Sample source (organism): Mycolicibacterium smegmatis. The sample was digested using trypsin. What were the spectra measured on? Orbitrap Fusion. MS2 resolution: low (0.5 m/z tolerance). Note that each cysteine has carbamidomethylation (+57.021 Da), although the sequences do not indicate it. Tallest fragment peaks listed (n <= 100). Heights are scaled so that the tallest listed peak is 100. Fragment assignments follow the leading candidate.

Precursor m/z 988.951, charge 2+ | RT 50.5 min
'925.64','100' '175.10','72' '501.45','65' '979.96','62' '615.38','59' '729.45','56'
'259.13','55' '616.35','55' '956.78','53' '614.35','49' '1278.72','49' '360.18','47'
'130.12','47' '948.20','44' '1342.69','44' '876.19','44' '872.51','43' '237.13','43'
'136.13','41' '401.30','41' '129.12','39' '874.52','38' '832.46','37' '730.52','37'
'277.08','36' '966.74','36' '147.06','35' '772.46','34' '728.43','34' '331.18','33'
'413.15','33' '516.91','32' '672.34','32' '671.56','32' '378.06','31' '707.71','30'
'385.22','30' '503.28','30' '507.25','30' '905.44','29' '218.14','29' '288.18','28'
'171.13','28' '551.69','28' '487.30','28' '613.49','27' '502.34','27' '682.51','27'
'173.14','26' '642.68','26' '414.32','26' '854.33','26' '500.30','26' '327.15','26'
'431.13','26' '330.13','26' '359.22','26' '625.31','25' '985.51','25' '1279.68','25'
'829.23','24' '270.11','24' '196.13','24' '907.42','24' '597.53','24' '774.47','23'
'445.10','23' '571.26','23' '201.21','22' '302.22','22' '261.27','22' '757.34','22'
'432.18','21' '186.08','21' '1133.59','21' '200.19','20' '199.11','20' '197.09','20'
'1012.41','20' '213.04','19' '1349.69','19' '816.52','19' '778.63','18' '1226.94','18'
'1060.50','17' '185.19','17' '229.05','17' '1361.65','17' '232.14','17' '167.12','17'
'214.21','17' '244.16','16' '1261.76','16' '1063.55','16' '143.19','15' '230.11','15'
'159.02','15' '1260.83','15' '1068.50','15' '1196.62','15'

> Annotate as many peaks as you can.
129.12 (y(1)-H2O), 147.06 (y(1)), 200.19 (y(2)-H2O), 201.21 (y(2)-NH3), 218.14 (y(2)), 259.13 (b(2)-H2O), 277.08 (b(2)), 288.18 (y(3)-NH3), 360.18 (b(3)-H2O), 378.06 (b(3)), 431.13 (b(4)-H2O), 507.25 (y(5)), 707.71 (y(13)++), 757.34 (y(7)), 854.33 (y(8)-H2O), 872.51 (y(8)), 979.96 (precursor-H2O++), 985.51 (y(9)), 1342.69 (y(12))

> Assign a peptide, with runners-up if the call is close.
1. EM[+15.9949]TADAPLM[+15.9949]LDHLSDSAK 99%

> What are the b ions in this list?
b2 and b3.

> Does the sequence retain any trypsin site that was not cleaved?
The peptide contains none.